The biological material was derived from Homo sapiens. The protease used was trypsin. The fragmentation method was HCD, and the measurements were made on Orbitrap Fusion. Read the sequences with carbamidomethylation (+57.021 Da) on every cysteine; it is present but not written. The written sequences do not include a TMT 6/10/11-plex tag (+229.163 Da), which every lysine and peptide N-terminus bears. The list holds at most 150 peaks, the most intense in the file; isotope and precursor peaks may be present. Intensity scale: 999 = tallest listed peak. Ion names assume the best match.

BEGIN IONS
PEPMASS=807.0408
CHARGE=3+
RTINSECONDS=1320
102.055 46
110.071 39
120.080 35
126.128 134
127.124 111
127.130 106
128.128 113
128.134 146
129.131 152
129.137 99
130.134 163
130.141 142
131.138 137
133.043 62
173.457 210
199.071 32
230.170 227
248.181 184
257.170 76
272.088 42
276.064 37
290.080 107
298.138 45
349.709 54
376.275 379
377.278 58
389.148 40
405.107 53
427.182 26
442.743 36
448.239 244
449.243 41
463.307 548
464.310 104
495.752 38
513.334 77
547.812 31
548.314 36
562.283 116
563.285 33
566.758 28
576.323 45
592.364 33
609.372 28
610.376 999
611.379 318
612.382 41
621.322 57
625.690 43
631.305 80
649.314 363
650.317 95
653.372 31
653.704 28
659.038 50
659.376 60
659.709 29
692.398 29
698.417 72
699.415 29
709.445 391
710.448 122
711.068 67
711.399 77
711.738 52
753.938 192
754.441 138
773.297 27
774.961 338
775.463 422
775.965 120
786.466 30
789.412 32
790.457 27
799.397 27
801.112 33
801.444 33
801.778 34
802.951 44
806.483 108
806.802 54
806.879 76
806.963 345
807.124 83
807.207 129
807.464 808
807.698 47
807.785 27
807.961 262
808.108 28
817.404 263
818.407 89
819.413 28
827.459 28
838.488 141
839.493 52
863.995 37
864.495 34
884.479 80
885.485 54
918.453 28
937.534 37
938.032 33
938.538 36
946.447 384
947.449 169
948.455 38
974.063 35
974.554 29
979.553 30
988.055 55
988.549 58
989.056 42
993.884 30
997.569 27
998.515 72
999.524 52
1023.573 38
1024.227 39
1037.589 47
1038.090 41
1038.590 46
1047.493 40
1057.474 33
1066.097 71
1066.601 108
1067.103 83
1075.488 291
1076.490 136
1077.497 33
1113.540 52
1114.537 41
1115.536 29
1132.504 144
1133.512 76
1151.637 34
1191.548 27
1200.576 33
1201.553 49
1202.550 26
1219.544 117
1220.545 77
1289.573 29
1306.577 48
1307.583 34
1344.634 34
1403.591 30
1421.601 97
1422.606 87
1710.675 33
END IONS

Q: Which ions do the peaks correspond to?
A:
- E immonium, 102.055
- F immonium, 120.080
- reporter, 126.128
- reporter, 127.124
- reporter, 127.130
- reporter, 128.128
- reporter, 128.134
- reporter, 129.131
- reporter, 129.137
- reporter, 130.134
- reporter, 130.141
- reporter, 131.138
- C(cam) immonium, 133.043
- tag ion, 230.170
- internal DC, 276.064
- internal CE, 290.080
- internal PAE, 298.138
- y1, 376.275
- y1 M+1, 377.278
- internal CEV, 389.148
- internal DCE, 405.107
- internal PAEE, 427.182
- b1, 448.239
- b1 M+1, 449.243
- y2, 463.307
- y2 M+1, 464.310
- b2, 562.283
- b2 M+1, 563.285
- y3-H2O, 592.364
- y3, 610.376
- y3 M+1, 611.379
- y3 M+2, 612.382
- a3, 621.322
- b3-H2O, 631.305
- b3, 649.314
- b3 M+1, 650.317
- y4, 709.445
- y4 M+1, 710.448
- a5, 789.412
- b5-H2O, 799.397
- b5, 817.404
- b5 M+1, 818.407
- b5 M+2, 819.413
- y5, 838.488
- y5 M+1, 839.493
- a6, 918.453
- b6, 946.447
- b6 M+1, 947.449
- b6 M+2, 948.455
- y6, 998.515
- y6 M+1, 999.524
- a7, 1047.493
- b7-H2O, 1057.474
- b7, 1075.488
- b7 M+1, 1076.490
- b7 M+2, 1077.497
- y7, 1113.540
- y7 M+1, 1114.537
- y7 M+2, 1115.536
- b8, 1132.504
- b8 M+1, 1133.512
- a9, 1191.548
- y8, 1200.576
- b9, 1219.544
- b9 M+1, 1220.545
- b10, 1306.577
- b10 M+1, 1307.583
- y10, 1344.634
- b11-H2O, 1403.591
- b11, 1421.601
- b11 M+1, 1422.606
- b13, 1710.675

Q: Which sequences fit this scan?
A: W(diox)NSPAEEGSSDCEVFSK, probability 0.90

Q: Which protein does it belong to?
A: Heat shock 70 kDa protein 4 (HSPA4, P34932), residues 406 to 422.

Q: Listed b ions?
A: b1, b2, b3, b5, b6, b7, b8, b9, b10, b11 and b13.

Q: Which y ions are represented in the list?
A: y1, y2, y3, y4, y5, y6, y7, y8 and y10.

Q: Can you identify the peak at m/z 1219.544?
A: The ion observed at m/z 1219.544 is b9. It represents the first 9 residues (WNSPAEEGS), charge 1+.